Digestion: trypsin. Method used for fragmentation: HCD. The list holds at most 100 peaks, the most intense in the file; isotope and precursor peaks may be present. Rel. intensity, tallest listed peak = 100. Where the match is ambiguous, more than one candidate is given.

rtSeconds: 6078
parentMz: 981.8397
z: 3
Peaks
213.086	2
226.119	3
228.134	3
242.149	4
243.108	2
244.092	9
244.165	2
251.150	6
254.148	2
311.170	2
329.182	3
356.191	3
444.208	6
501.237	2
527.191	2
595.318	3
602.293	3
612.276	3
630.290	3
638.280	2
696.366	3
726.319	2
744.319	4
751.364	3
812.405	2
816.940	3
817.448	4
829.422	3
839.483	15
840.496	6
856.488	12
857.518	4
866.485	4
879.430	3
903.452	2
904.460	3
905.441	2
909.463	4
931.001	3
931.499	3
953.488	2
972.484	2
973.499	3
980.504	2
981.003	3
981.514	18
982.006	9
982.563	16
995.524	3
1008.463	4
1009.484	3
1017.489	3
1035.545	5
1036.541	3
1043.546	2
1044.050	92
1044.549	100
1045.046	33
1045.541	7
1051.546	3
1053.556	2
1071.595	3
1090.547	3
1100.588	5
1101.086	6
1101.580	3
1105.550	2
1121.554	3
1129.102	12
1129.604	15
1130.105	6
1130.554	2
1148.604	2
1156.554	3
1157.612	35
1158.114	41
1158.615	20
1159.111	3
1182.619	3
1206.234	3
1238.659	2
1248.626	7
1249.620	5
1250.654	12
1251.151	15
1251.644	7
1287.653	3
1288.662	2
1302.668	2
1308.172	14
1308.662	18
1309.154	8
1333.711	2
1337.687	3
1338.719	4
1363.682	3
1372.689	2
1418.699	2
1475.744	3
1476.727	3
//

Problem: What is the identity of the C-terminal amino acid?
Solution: Arginine (R)

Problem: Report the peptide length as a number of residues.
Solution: It contains 27 residues.

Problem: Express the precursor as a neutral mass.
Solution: Using (m/z − 1.00728) × 3, the mass is 2942.497 Da.

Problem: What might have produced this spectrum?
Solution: SLQDWGGIPEEVSGALPRPDGSIIFFR
Posterior probability: 0.99

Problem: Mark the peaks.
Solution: 213.09: internal PD, 228.13: internal GGI, 242.15: internal LQ, 244.09: internal QD, 311.17: b3-H2O, 329.18: b3, 444.21: b4, 595.32: y10-H2O++, 602.29: a5, 612.28: b5-H2O, 630.29: b5, 726.32: b7-H2O, 744.32: b7, 816.94: y15++, 817.45: y15++ isotope, 839.48: y7, 866.49: y16++, 931.00: y17++, 931.50: y17++ isotope, 1035.55: y19-NH3++, 1044.05: y19++, 1044.55: y19++ isotope, 1045.05: y19++ 2nd isotope, 1045.54: y19++ 3rd isotope, 1051.55: y9, 1100.59: y20++, 1101.09: y20++ isotope, 1101.58: y20++ 2nd isotope, 1129.10: y21++, 1129.60: y21++ isotope, 1130.11: y21++ 2nd isotope, 1148.60: y22-H2O++, 1157.61: y22++, 1158.11: y22++ isotope, 1158.62: y22++ 2nd isotope, 1159.11: y22++ 3rd isotope, 1250.65: y23++, 1251.15: y23++ isotope, 1251.64: y23++ 2nd isotope, 1302.67: b25-H2O++, 1308.17: y24++, 1363.68: y25-NH3++

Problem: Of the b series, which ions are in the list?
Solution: b3, b4, b5 and b7.

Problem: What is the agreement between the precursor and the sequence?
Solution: With a calculated m/z of 981.8382, the error comes to +1.6 ppm.

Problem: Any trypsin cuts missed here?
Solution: Zero missed sites.

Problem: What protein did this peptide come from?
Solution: Matrix metalloproteinase-28 (MMP28, Q9H239), residues 455 to 481.